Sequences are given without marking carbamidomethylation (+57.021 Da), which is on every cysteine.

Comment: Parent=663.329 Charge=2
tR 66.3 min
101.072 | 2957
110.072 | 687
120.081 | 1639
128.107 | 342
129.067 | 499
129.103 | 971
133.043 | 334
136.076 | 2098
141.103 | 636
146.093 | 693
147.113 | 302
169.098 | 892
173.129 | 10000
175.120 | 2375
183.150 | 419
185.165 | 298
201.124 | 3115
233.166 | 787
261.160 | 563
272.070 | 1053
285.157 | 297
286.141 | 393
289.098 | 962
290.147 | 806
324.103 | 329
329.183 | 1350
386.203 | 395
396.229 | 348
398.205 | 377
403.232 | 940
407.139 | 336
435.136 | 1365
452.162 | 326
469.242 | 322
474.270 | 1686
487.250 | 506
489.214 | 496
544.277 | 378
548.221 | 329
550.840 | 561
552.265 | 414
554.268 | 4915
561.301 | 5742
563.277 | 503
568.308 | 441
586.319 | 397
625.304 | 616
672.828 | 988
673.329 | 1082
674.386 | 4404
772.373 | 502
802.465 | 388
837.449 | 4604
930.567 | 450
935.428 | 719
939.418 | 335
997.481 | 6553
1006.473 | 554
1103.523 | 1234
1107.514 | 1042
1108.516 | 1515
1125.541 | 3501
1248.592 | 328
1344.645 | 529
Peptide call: SIQCYLSALDR (confidence 90%)
Modified residues: only the fixed ones | Molecular formula: C56H92N16O19S | Monoisotopic mass: 1324.6445 Da | Explained intensity: 71% | Cleavages seen: 9 of 10 | Taxon: Homo sapiens | Observed mass: 1324.643 Da
Fragment assignments:
mz,ion
173.13,a2
997.48,y8
561.30,y5
554.27,y9-H2O(2+)
837.45,y7
674.39,y6
1125.54,y9
201.12,b2
101.07,imm(Q)
175.12,y1
136.08,imm(Y)
474.27,y4
1108.52,y9-NH3
329.18,b3
289.10,internal QC
403.23,y3
290.15,y2
563.28,y9(2+)
489.21,b4
386.20,y3-NH3
544.28,y5-NH3
133.04,imm(C(cam))
324.10,internal CY
452.16,internal QCY

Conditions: The sample analysed here came from Homo sapiens. The fragmentation method was HCD.